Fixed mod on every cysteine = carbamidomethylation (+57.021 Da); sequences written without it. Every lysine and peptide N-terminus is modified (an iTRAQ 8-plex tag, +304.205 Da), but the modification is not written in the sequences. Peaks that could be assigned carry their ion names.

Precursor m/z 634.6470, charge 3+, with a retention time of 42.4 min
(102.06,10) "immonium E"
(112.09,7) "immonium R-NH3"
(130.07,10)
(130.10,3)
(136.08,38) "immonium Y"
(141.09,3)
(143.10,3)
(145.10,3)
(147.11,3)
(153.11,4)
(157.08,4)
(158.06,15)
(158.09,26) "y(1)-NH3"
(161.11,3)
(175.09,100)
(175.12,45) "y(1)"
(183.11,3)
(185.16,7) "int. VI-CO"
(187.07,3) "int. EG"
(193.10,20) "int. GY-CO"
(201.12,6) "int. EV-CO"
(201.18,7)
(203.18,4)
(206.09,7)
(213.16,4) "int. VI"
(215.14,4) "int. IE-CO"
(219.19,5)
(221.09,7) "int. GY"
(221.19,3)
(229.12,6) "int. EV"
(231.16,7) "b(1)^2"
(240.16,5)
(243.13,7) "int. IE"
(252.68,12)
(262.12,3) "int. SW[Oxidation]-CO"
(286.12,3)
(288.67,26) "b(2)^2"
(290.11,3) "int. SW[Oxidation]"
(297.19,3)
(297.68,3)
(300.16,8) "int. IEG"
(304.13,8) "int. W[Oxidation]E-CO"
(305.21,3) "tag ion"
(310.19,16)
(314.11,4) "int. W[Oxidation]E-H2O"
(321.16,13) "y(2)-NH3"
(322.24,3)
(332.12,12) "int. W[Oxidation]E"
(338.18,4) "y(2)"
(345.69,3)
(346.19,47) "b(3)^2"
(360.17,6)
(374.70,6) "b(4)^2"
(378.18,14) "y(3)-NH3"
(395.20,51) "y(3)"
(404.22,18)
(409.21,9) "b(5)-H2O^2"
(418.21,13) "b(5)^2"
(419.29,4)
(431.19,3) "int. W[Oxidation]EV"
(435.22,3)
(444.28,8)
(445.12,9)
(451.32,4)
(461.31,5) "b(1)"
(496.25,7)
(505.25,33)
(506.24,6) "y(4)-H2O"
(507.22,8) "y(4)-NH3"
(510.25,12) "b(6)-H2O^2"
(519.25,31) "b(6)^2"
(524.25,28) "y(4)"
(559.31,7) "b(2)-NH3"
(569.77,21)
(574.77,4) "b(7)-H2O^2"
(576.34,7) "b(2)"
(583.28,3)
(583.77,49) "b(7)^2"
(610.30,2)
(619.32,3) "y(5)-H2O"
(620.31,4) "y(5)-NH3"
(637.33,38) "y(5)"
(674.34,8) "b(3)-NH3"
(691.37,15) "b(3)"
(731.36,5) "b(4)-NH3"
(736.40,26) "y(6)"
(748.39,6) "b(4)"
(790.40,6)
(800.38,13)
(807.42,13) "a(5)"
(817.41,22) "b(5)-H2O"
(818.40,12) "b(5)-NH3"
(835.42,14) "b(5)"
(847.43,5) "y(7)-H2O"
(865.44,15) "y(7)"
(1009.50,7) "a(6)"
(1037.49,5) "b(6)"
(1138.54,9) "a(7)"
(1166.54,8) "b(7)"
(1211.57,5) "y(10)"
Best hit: RDDGSW[Oxidation]EVIEGYR
Estimated confidence: 0.90
Formula: C75[13C]7H124N23[15N]O28
Monoisotopic mass: 1900.9222 Da
Error: -1.6 ppm
Matched intensity: 69%
Bond coverage: 12 of 12
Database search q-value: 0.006
Protein match: Glutamate dehydrogenase 1, mitochondrial (Glud1, P10860)
Observed mass: 1900.919 Da
Order not shown by the fragments: none

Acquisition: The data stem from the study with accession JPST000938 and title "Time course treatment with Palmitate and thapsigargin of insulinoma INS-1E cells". The specimen is from Rattus rattus. Recorded for this sample: material: INS-1E insulinoma cells; strain: INS-1E. The digestion used trypsin. Acquisition: HCD on LTQ Orbitrap Velos.